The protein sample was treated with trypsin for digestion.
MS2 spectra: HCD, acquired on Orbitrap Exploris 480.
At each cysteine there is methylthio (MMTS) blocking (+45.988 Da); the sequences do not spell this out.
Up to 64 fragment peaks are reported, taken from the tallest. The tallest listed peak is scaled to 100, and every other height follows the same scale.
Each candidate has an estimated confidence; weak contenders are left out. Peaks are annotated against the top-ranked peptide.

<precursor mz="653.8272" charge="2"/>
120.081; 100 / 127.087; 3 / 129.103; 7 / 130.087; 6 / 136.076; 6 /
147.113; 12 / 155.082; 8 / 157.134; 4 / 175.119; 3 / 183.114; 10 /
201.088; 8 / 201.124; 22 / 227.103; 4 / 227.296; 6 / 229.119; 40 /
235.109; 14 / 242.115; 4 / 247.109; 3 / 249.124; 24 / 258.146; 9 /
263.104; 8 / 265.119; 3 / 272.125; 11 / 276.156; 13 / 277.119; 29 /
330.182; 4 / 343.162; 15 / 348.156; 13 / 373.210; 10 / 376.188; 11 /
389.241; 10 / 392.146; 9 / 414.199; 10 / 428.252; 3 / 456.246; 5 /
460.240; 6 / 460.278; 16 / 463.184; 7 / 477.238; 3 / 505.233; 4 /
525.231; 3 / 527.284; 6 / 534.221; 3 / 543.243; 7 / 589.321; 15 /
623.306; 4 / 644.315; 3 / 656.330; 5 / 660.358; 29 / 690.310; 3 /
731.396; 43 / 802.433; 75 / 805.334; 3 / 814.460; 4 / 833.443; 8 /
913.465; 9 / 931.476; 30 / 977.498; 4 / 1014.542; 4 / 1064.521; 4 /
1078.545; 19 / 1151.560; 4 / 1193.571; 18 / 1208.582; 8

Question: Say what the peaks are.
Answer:
y1	147.11
y2	276.16
y3	389.24
y4	460.28
y5	589.32
y6	660.36
y7	731.40
y8	802.43
y9	931.48
y10	1078.55
y11	1193.57
b2	229.12
b3	376.19
b4	505.23
y1-18	129.10
y1-17	130.09
y2-18	258.15
y9-18	913.47
a2	201.12
a4	477.24
EA internal	201.09
DF-28 internal	235.11
FE-28 internal	249.12
DF internal	263.10
EAA internal	272.13
FE internal	277.12
EAAA internal	343.16
FEA internal	348.16
DFE internal	392.15
DFEA internal	463.18
imm. F	120.08

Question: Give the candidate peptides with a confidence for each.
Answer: LDFEAAAEAIEK
Match probability: 0.99
Also possible: none